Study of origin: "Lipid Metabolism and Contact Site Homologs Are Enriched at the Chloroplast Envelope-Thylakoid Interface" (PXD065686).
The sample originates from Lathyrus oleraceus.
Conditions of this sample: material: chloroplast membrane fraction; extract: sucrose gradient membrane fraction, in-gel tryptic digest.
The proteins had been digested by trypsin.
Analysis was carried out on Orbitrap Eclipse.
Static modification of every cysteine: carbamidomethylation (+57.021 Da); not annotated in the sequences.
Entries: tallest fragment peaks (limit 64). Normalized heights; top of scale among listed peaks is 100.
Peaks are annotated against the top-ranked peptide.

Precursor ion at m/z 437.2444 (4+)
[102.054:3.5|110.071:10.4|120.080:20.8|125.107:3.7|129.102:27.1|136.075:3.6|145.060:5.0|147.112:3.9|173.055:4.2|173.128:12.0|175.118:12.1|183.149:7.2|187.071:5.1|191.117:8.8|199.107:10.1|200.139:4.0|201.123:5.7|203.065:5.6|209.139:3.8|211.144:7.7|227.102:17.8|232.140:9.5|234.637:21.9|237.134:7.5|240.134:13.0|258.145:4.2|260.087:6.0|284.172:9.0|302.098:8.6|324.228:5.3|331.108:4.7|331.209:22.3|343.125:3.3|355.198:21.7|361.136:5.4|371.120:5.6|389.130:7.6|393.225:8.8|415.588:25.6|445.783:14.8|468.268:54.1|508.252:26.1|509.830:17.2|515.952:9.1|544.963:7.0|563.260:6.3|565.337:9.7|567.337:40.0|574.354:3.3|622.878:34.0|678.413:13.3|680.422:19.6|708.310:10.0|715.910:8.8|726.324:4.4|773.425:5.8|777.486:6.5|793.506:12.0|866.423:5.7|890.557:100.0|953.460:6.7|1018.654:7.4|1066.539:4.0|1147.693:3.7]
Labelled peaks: y1 +R 175.118 | y2 +G 232.140 | y3 +V 331.209 | y4 +H 468.268 | y4^2 234.637 | y5 +V 567.337 | y5^2 284.172 | y6 +I 680.422 | y7 +L 793.506 | y8 +P 890.557 | y8^2 445.783 | y9 +K 1018.654 | y9^2 509.830 | y10 +E 1147.693 | y10^2 574.354 | y11^2 +P 622.878 | y11^3 415.588 | y13^2 +GE 715.910 | y14^2 +N(+0.98) 773.425 | y14^3 515.952 | y15^3 +S 544.963 | b2 +LS 201.123 | b9 953.460 | b10 +L 1066.539 | a2 173.128 | N(+0.98)G-CO internal 145.060 | N(+0.98)G internal 173.055 | PL-CO internal 183.149 | GE internal 187.071 | EP-CO internal 199.107 | SN(+0.98) internal 203.065 | VH-CO internal 209.139 | PL internal 211.144 | EP internal 227.102 | VH internal 237.134 | EK-H2O internal 240.134 | EK internal 258.145 | SN(+0.98)G internal 260.087 | N(+0.98)GE internal 302.098 | PLI internal 324.228 | PEK internal 355.198 | SN(+0.98)GE internal 389.130 | VHVG internal 393.225 | PEKPL internal 565.337 | imm. E 102.054 | imm. H 110.071
Match: LSN(+0.98)GEPEKPLIVHVGR
Certainty: 99%
Mods: deamidation on N3; Theoretical neutral mass: 1744.9472 Da; Precursor mass error: +0.7 ppm; Explained intensity: 80%; Bond coverage: 14 of 15; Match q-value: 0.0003; Precursor neutral mass: 1744.948 Da; Order taken from the database: G4-E5